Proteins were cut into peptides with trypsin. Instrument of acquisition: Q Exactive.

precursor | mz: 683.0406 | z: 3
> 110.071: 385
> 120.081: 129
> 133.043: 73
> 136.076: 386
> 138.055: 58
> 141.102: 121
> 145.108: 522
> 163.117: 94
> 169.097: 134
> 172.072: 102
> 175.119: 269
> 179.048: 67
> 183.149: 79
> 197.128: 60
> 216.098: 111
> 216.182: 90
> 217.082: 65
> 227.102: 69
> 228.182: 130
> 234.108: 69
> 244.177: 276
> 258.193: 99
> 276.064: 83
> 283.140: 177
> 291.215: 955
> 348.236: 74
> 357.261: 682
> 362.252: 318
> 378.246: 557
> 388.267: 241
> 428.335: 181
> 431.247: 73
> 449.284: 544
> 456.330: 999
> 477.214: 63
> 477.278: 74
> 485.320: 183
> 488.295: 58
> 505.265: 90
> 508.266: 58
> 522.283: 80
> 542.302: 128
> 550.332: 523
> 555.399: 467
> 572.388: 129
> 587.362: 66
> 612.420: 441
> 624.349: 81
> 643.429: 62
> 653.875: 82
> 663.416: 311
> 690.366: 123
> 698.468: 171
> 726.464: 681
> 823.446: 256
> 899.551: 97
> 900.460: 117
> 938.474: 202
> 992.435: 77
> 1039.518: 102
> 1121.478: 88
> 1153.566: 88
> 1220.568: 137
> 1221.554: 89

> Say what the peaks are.
291.215 y1 | 378.246 y2 | 449.284 y3 | 550.332 y4 | 663.416 y5 | 823.446 y6 | 938.474 y7 | 1039.518 y8 | 1153.566 y9 | 244.177 b1 | 357.261 b2 | 456.330 b3 | 555.399 b4 | 612.420 b5 | 726.464 b6 | 216.182 a1 | 428.335 a3 | 698.468 a6 | 141.102 internal-PA-CO | 169.097 internal-PA | 172.072 internal-GN | 216.098 internal-NT | 217.082 internal-TN(deam) | 276.064 internal-N(deam)C(cam) | 283.140 internal-NPA | 133.043 Imm-C(cam) | 145.108 intact tag

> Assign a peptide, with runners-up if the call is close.
(itraq4)-VIVVGNPANTN(deam)C(cam)LTASK(itraq4) - confident, 98%

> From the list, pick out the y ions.
y1, y2, y3, y4, y5, y6, y7, y8 and y9.

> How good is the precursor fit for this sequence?
Referenced to the computed m/z of 683.0414, the error is -1.1 ppm.

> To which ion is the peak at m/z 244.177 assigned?
At m/z 244.177 the ion is b1, which denotes the first residue (V), charge 1+.

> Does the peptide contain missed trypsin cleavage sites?
No, none.